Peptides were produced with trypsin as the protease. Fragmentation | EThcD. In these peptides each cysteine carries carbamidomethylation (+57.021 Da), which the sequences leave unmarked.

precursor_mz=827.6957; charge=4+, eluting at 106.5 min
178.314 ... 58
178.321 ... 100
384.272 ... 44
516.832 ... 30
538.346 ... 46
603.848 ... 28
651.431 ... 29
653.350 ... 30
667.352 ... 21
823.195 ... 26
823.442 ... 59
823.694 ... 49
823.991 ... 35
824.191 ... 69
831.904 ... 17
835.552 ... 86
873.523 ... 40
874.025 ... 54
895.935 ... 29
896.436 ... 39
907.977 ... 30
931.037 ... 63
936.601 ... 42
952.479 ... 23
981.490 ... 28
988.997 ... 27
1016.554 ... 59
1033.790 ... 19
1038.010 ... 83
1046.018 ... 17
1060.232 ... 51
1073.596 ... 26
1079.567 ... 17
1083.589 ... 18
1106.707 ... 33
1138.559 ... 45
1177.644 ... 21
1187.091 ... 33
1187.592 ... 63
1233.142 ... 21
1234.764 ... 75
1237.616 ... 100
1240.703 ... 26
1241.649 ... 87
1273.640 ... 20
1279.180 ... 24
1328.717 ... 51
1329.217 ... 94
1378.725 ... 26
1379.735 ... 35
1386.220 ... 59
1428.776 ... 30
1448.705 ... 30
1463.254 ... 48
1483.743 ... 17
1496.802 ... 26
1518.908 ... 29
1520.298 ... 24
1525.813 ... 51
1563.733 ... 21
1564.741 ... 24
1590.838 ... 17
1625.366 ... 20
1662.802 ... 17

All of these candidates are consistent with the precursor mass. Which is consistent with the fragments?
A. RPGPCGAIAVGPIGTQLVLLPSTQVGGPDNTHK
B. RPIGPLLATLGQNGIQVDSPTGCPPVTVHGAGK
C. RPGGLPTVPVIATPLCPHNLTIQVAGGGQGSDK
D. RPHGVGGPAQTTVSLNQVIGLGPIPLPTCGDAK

Candidate B, RPIGPLLATLGQNGIQVDSPTGCPPVTVHGAGK. Count the b, y, c and z ions that match: 2 for A, 33 for B, 3 for C and 3 for D.

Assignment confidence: firm
Peak annotations:
384.27  c3+
516.83  b10++
538.35  c5+
651.43  c6+
653.35  z7+
823.20  p-H2O++++
823.44  p-NH3++++
823.69  p-NH3++++ 13C
823.99  c16++
831.90  z17++
835.55  c8+
873.52  c17++
874.03  c17++ 13C
895.94  z18++
896.44  z18++ 13C
931.04  c18++
936.60  c9+
952.48  z19++
989.00  y20++
1038.01  z21++
1046.02  y21++
1060.23  c32+++
1073.60  c21++
1106.71  c11+
1138.56  y23++
1187.09  z24++
1187.59  z24++ 13C
1234.76  c12+
1237.62  z25++
1279.18  c25++
1328.72  c26++
1329.22  c26++ 13C
1386.22  z28++
1428.78  c28++
1448.71  z15+
1463.25  z30++
1518.91  c15+
1525.81  c30++
1563.73  z16+
1564.74  z16+H+
1662.80  z17+